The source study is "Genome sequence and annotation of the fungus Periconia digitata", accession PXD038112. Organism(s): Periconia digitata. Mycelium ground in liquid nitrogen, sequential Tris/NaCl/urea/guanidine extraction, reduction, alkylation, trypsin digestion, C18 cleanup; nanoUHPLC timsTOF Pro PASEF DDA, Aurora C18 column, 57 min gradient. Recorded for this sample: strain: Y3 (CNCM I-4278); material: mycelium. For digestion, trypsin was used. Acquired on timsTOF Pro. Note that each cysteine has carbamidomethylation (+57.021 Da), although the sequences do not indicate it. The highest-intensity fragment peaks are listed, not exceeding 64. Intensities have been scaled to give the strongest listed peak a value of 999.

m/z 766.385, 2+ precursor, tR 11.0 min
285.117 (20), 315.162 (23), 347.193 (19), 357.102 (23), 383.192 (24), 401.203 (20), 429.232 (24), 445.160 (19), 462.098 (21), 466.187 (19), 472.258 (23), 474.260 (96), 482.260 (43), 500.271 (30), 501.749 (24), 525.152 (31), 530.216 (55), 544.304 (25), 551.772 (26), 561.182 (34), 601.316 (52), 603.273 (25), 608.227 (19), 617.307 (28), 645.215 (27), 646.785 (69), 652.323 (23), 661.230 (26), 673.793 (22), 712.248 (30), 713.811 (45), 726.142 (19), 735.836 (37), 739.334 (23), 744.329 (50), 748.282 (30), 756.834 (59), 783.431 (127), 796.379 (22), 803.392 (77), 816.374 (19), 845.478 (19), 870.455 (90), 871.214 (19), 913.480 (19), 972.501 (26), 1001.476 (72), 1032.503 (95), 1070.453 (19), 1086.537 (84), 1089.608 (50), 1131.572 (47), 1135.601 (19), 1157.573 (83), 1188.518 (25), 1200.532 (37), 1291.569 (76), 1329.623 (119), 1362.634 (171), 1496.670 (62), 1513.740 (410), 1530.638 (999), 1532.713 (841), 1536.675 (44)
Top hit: VEATVTQNNTPTTR
Conf.: 0.90
PTMs: none; Elemental formula: C62H106N20O25; Theoretical neutral mass: 1530.7638 Da; Share of listed intensity explained: 10%; Bonds covered: 6 of 13; Source protein: Mitochondrial distribution and morphology protein 31 (PDIGIT_LOCUS14620, A0A9W4UR18); Residues: 547-560; Measured neutral mass: 1530.755 Da; Order not fixed by the main ion series: V1-E2, A3-T4, N8-T10, P11-R14
Peak identities: b4-18 383.192 | b4 401.203 | y4 474.260 | b5-18 482.260 | b5 500.271 | b6 601.316 | y12^2 652.323 | y7 803.392 | y9 1032.503 | y10 1131.572
Looks chimeric with: SNGDADTSPAASGGVPK/2 at m/z 765.85, with y6 544.304 | y9 783.431 | y12 1086.537 | y13 1157.573 | y15 1329.623